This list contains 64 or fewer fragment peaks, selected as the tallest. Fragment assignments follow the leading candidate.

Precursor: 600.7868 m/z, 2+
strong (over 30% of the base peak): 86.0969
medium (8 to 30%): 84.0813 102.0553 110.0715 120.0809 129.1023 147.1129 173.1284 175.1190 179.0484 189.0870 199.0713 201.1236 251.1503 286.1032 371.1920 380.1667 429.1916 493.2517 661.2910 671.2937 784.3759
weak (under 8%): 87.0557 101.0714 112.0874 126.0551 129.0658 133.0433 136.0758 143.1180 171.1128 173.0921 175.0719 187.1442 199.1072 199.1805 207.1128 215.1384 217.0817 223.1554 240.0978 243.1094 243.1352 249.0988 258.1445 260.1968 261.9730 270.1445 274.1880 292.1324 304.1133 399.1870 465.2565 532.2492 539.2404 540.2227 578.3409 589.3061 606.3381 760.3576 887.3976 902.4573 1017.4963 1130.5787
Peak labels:
86.0969 imm L/I
87.0557 imm N
101.0714 imm Q
102.0553 a1
110.0715 imm H
133.0433 imm C(cam)
173.1284 internal SL-CO
175.0719 internal SS
179.0484 y1
189.0870 a2
199.0713 b2-H2O
201.1236 internal SL
217.0817 b2
223.1554 internal HI-CO
243.1094 internal NQ
251.1503 internal HI
286.1032 b3-H2O
292.1324 y2
304.1133 b3
380.1667 internal NQH
399.1870 b4-H2O
429.1916 y3
493.2517 internal LNQH
539.2404 y4-H2O
540.2227 y4-NH3
671.2937 y5
784.3759 y6
Peptide: ESSLLNQHIC[Carbamidomethyl]
Confidence in the match: almost certain
Not ruled out: none close
Elemental formula: C49H81N15O18S
Calculated monoisotopic mass: 1199.5605 Da
Explained intensity: 61%
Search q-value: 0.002
Protein: Alpha-fetoprotein (AFP, Q8MJU5)
Protein's organism: Canis lupus
Cleavage: one end was not made by the enzyme
Order taken from the database: E1-S2, N6-Q7

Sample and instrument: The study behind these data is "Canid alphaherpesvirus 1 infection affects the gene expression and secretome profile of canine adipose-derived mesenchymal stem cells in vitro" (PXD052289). Taxonomy: Canis lupus familiaris. Recorded for this sample: material: secretome (conditioned medium) of adipose-derived mesenchymal stem cells; medium: DMEM low glucose. The proteins underwent trypsin digestion. Data were collected on Q Exactive Plus.